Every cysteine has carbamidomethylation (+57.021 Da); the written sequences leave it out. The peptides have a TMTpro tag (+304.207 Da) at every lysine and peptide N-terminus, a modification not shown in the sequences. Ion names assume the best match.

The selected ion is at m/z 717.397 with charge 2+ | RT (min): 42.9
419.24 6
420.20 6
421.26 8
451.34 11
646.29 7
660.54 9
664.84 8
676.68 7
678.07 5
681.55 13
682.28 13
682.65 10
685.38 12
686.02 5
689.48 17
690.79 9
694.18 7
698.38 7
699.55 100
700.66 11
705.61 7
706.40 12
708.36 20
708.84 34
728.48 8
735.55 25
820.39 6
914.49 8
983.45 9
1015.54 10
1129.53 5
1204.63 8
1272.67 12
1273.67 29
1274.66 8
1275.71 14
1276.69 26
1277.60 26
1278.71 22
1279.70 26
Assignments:
ion	m/z
b1	419.24
y4-H2O^2	420.20
y1	451.34
b4-NH3	689.48
b4	706.40
prec-H2O^2	708.84
y3	728.48
b5	820.39
y5	914.49
b6	983.45
y6	1015.54
Interpretation: NTGENYK (secure, 99%)
PTMs: only the fixed ones | Molecular formula: C50[13C]14H102N12[15N]4O20 | Bond coverage: 5 of 6 | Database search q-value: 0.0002 | Source protein: Cell division protein FtsI [Peptidoglycan synthetase] (KY5_2722c, A0A291Q7H5) | Protein positions: 288-294 | Taxon: Streptomyces formicae | Observed mass: 1432.779 Da | Order not shown by the fragments: G3-E4

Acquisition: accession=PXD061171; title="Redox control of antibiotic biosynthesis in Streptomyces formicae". Sample origin: Streptomyces formicae. Sample conditions: material: whole-cell biomass; medium: SFM agar; time: 5 days growth. Protein digestion was performed with trypsin. Spectra from Orbitrap Eclipse, fragmentation method CID. Fragments were measured at unit resolution, so match them within 0.5 m/z.